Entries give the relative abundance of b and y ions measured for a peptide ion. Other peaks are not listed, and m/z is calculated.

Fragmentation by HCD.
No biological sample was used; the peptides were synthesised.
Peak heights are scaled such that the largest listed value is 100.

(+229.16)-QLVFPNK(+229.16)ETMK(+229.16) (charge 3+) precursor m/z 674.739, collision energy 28
358.229 50 b1+
653.384 100 y7++
726.918 100 y8++
776.452 50 y9++
832.994 50 y10++

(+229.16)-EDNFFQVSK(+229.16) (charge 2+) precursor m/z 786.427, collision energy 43
359.213 35 b1+
376.276 34 y1+
463.308 62 y2+
474.240 100 b2+
562.376 27 y3+
588.283 61 b3+
690.435 13 y4+
735.351 42 b4+
882.419 30 b5+
984.572 4 y6+
1010.478 29 b6+
1098.615 3 y7+
1109.547 5 b7+
1196.578 2 b8+
1213.641 2 y8+

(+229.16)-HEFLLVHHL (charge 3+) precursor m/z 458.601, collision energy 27
132.102 11 y1+
184.118 3 b1++
248.639 40 b2++
253.148 7 y4++
269.161 91 y2+
309.690 17 y5++
322.174 100 b3++
366.232 13 y6++
367.229 43 b1+
378.716 54 b4++
406.220 49 y3+
435.258 21 b5++
439.766 6 y7++
484.792 5 b6++
496.272 90 b2+
505.288 60 y4+
553.321 96 b7++
618.372 87 y5+
621.851 22 b8++
643.340 89 b3+
731.456 40 y6+
756.424 40 b4+
869.508 15 b5+
878.525 4 y7+
968.577 18 b6+

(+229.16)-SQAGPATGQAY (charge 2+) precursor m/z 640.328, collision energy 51
182.081 19 y1+
253.118 2 y2+
317.202 17 b1+
445.261 49 b2+
516.298 31 b3+
573.319 100 b4+
670.372 7 b5+
741.409 8 b6+
842.457 1 b7+

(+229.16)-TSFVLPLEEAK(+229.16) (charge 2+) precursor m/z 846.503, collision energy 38
331.218 35 b1+
376.276 46 y1+
418.250 42 b2+
447.313 47 y2+
458.271 2 y6++
565.318 88 b3+
576.355 26 y3+
664.387 100 b4+
705.398 17 y4+
777.471 60 b5+
818.482 6 y5+
874.524 3 b6+
915.535 77 y6+
987.608 3 b7+
1028.619 17 y7+
1116.650 3 b8+
1127.687 4 y8+
1245.693 3 b9+
1274.756 2 y9+
1361.788 2 y10+

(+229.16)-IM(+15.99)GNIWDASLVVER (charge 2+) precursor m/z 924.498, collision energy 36
175.119 49 y1+
304.162 5 y2+
343.254 50 b1+
403.230 9 y3+
490.290 7 b2+
502.298 6 y4+
547.311 3 b3+
615.382 5 y5+
661.354 8 b4+
702.414 6 y6+
773.452 100 y7+
774.438 33 b5+
888.479 12 y8+
960.517 5 b6+
1074.558 28 y9+
1075.544 16 b7+
1146.582 3 b8+
1187.642 10 y10+
1233.614 6 b9+
1301.685 7 y11+
1346.698 3 b10+
1358.706 24 y12+
1445.766 3 b11+
1505.742 5 y13+
1673.877 1 b13+

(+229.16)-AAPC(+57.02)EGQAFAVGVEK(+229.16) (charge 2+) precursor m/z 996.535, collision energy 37
301.207 85 b1+
372.244 100 b2+
376.276 50 y1+
469.297 3 b3+
505.318 37 y2+
604.387 13 y3+
629.328 10 b4+
661.408 77 y4+
758.370 22 b5+
760.477 35 y5+
810.916 5 y13++
815.392 11 b6+
831.514 38 y6+
846.435 2 y14++
943.451 26 b7+
978.582 27 y7+
1014.488 26 b8+
1049.619 20 y8+
1161.556 22 b9+
1177.678 4 y9+
1232.593 23 b10+
1234.699 15 y10+
1331.661 14 b11+
1363.742 5 y11+
1388.683 8 b12+
1487.751 5 b13+
1523.773 3 y12+
1616.794 4 b14+
1620.825 20 y13+
1691.862 6 y14+

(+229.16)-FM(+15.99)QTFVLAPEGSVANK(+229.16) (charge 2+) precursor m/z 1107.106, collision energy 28
376.276 14 y1+
377.239 11 b1+
490.319 14 y2+
524.274 7 b2+
561.356 18 y3+
652.333 7 b3+
660.424 4 y4+
753.380 11 b4+
804.478 14 y6+
900.449 14 b5+
999.517 29 b6+
1030.573 100 y8+
1101.610 43 y9+
1112.601 32 b7+
1183.638 54 b8+
1214.694 32 y10+
1313.763 11 y11+
1409.734 4 b10+
1460.831 7 y12+

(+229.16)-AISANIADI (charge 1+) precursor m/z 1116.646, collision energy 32
301.207 38 b1+
414.291 46 b2+
501.323 35 b3+
572.361 35 b4+
686.403 100 b5+
799.488 49 b6+
870.525 25 b7+
985.552 40 b8+

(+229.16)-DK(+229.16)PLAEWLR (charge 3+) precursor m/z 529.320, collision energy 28
175.119 57 y1+
288.203 2 y2+
345.197 27 b1+
351.731 40 b2++
442.753 3 y7++
456.800 11 b4++
474.282 30 y3+
492.318 16 b5++
556.839 100 b6++
621.382 34 y8++
649.879 36 b7++
706.421 26 b8++
884.499 13 y7+